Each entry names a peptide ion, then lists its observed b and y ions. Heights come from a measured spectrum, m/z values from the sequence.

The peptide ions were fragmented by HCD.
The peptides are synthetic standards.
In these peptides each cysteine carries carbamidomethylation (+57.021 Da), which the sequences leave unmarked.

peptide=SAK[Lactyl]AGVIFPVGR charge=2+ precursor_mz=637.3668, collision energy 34
(159.076) 4.2 [b_2]
(175.119) 7.4 [y_1]
(232.140) 4.9 [y_2]
(331.209) 1.3 [y_3]
(359.193) 59.4 [b_3]
(428.262) 33.3 [y_4]
(430.230) 5.8 [b_4]
(487.251) 5.4 [b_5]
(558.332) 1.7 [y_10++]
(575.330) 34.7 [y_5]
(586.320) 4.8 [b_6]
(688.414) 53.6 [y_6]
(699.404) 0.8 [b_7]
(787.482) 15.2 [y_7]
(844.504) 100.0 [y_8]
(846.472) 0.5 [b_8]
(915.541) 98.7 [y_9]
(1115.657) 8.5 [y_10]

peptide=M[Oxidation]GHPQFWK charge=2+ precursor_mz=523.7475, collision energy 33
(147.113) 40.2 [y_1]
(205.064) 9.2 [b_2]
(284.121) 3.1 [b_5++]
(333.192) 26.0 [y_2]
(342.123) 47.5 [b_3]
(421.719) 21.4 [y_6++]
(439.176) 1.6 [b_4]
(450.230) 4.2 [y_7++]
(480.261) 22.8 [y_3]
(567.234) 16.0 [b_5]
(608.319) 6.0 [y_4]
(705.372) 100.0 [y_5]
(714.303) 31.7 [b_6]
(842.431) 6.1 [y_6]
(899.452) 7.4 [y_7]
(900.382) 6.4 [b_7]

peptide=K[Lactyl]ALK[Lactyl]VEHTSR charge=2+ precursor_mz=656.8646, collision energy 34
(175.119) 18.4 [y_1]
(262.151) 13.3 [y_2]
(272.160) 50.1 [b_2]
(363.199) 23.4 [y_3]
(385.245) 74.8 [b_3]
(464.746) 16.0 [y_7++]
(500.258) 44.9 [y_4]
(521.288) 25.2 [y_8++]
(556.807) 17.7 [y_9++]
(585.361) 16.7 [b_4]
(629.300) 63.2 [y_5]
(684.429) 4.5 [b_5]
(728.369) 90.1 [y_6]
(928.485) 81.7 [y_7]
(1041.569) 100.0 [y_8]
(1051.578) 4.2 [b_8]
(1112.606) 47.9 [y_9]

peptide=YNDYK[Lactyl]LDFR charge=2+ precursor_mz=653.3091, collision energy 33
(175.119) 13.0 [y_1]
(278.114) 19.0 [b_2]
(322.187) 100.0 [y_2]
(375.711) 1.4 [y_5++]
(393.140) 25.7 [b_3]
(437.214) 18.4 [y_3]
(457.243) 3.7 [y_6++]
(550.298) 31.2 [y_4]
(556.204) 1.7 [b_4]
(750.414) 48.7 [y_5]
(756.320) 0.7 [b_5]
(913.478) 45.7 [y_6]
(1028.505) 72.2 [y_7]
(1142.548) 33.2 [y_8]

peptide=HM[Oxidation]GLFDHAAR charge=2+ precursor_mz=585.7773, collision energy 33
(175.119) 14.4 [y_1]
(285.102) 25.6 [b_2]
(317.193) 5.7 [y_3]
(443.730) 2.5 [y_8++]
(454.252) 61.8 [y_4]
(517.248) 15.1 [y_9++]
(569.279) 9.8 [y_5]
(716.347) 17.7 [y_6]
(717.302) 5.3 [b_6]
(829.432) 7.9 [y_7]
(886.453) 100.0 [y_8]
(1033.488) 22.9 [y_9]

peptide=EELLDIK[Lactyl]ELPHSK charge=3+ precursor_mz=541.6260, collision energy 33
(147.113) 29.3 [y_1]
(234.145) 26.2 [y_2]
(259.092) 18.8 [b_2]
(371.204) 28.4 [y_3]
(455.753) 39.6 [y_7++]
(468.257) 100.0 [y_4]
(512.295) 20.5 [y_8++]
(569.809) 17.7 [y_9++]
(581.341) 29.9 [y_5]
(710.383) 59.1 [y_6]
(713.372) 6.3 [b_6]
(1023.583) 11.7 [y_8]
(1138.610) 20.7 [y_9]

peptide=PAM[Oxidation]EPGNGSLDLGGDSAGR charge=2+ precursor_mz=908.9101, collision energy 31
(169.097) 31.0 [b_2]
(175.119) 17.5 [y_1]
(232.140) 11.2 [y_2]
(303.178) 9.2 [y_3]
(316.133) 90.0 [b_3]
(390.210) 49.0 [y_4]
(445.175) 70.1 [b_4]
(505.237) 7.0 [y_5]
(542.228) 1.0 [b_5]
(562.258) 9.3 [y_6]
(599.249) 9.2 [b_6]
(619.279) 35.8 [y_7]
(686.826) 40.0 [y_15++]
(713.292) 6.8 [b_7]
(732.363) 53.1 [y_8]
(751.348) 0.5 [y_16++]
(770.314) 0.8 [b_8]
(824.865) 0.5 [y_17++]
(847.390) 16.5 [y_9]
(857.346) 1.0 [b_9]
(960.474) 11.7 [y_10]
(970.430) 3.7 [b_10]
(1047.506) 16.4 [y_11]
(1085.457) 3.6 [b_11]
(1104.528) 20.3 [y_12]
(1198.541) 4.2 [b_12]
(1218.571) 9.5 [y_13]
(1275.592) 11.2 [y_14]
(1372.645) 100.0 [y_15]
(1427.611) 4.8 [b_15]
(1501.688) 10.9 [y_16]
(1648.723) 1.9 [y_17]
(1719.760) 0.3 [y_18]

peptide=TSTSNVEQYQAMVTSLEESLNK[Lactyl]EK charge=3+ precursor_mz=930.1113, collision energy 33
(147.113) 46.1 [y_1]
(189.087) 21.0 [b_2]
(276.155) 27.5 [y_2]
(377.167) 26.9 [b_4]
(476.271) 50.9 [y_3]
(590.278) 48.1 [b_6]
(590.314) 61.7 [y_4]
(703.398) 27.2 [y_5]
(719.321) 25.0 [b_7]
(790.430) 64.7 [y_6]
(847.379) 31.1 [b_8]
(919.473) 72.0 [y_7]
(1010.443) 14.2 [b_9]
(1048.516) 100.0 [y_8]
(1138.501) 13.9 [b_10]
(1161.600) 35.1 [y_9]
(1209.538) 51.7 [b_11]
(1248.632) 44.1 [y_10]
(1349.679) 61.1 [y_11]
(1448.748) 20.2 [y_12]

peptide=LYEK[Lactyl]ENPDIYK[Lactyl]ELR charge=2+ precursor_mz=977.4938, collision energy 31
(175.119) 19.7 [y_1]
(277.155) 32.8 [b_2]
(288.203) 21.1 [y_2]
(406.197) 9.7 [b_3]
(417.246) 12.8 [y_3]
(553.298) 4.0 [y_8++]
(606.313) 8.9 [b_4]
(610.320) 6.9 [y_9++]
(617.362) 12.3 [y_4]
(735.356) 7.1 [b_5]
(780.425) 29.4 [y_5]
(849.399) 5.5 [b_6]
(893.509) 17.6 [y_6]
(946.452) 0.2 [b_7]
(1008.536) 10.5 [y_7]
(1061.479) 1.6 [b_8]
(1105.589) 100.0 [y_8]
(1174.563) 0.8 [b_9]
(1219.632) 40.1 [y_9]
(1348.674) 31.8 [y_10]
(1548.790) 9.9 [y_11]
(1677.833) 8.4 [y_12]

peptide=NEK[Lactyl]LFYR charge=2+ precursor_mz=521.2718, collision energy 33
(175.119) 100.0 [y_1]
(244.093) 40.7 [b_2]
(338.182) 49.1 [y_2]
(444.209) 15.7 [b_3]
(485.251) 48.8 [y_3]
(598.335) 83.0 [y_4]
(798.451) 70.4 [y_5]
(927.493) 6.5 [y_6]

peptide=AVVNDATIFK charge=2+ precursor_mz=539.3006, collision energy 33
(147.113) 23.5 [y_1]
(171.113) 95.0 [b_2]
(270.181) 5.8 [b_3]
(294.181) 45.6 [y_2]
(404.714) 1.7 [y_7++]
(407.265) 20.6 [y_3]
(508.313) 17.5 [y_4]
(570.288) 2.2 [b_6]
(579.350) 27.1 [y_5]
(694.377) 33.9 [y_6]
(808.420) 96.6 [y_7]
(907.488) 100.0 [y_8]